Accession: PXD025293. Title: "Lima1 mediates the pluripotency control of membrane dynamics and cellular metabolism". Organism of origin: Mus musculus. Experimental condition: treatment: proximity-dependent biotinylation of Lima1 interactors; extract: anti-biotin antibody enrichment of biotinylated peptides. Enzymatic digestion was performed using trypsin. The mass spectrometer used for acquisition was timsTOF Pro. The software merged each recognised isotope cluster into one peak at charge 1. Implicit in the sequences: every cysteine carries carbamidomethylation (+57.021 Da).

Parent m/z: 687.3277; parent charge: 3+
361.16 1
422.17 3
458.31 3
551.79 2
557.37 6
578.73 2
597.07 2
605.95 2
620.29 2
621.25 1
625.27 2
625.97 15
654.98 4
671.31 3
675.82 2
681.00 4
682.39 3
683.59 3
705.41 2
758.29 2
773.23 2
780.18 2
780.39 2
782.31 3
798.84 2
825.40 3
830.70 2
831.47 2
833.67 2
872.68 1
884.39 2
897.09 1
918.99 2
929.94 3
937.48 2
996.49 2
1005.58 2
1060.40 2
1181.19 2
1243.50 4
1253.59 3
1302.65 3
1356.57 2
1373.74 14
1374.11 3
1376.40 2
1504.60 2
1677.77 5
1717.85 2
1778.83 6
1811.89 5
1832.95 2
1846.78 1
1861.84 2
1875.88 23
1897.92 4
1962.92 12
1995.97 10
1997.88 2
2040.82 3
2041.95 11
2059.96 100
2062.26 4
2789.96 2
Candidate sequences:
1) PSPTQCSHCTSLM[+15.9949]VGLIR, probability 0.99
Error: -1.8 ppm | Measured neutral mass: 2058.961 Da | Peptide ends: one end was not made by the enzyme | Order taken from the database: Q5-S7, H8-C9, G15-R18
Fragment matches:
y4 458.31
y5 557.37
b10++ 578.73
y16+++ 625.97
y17+++ 654.98
y16-NH3++ 929.94
y9 1005.58
b11 1243.50
y11 1302.65
b12 1356.57
y14 1677.77
y15 1778.83
y16-CH4SO 1811.89
y16 1875.88
y17 1962.92
p 2059.96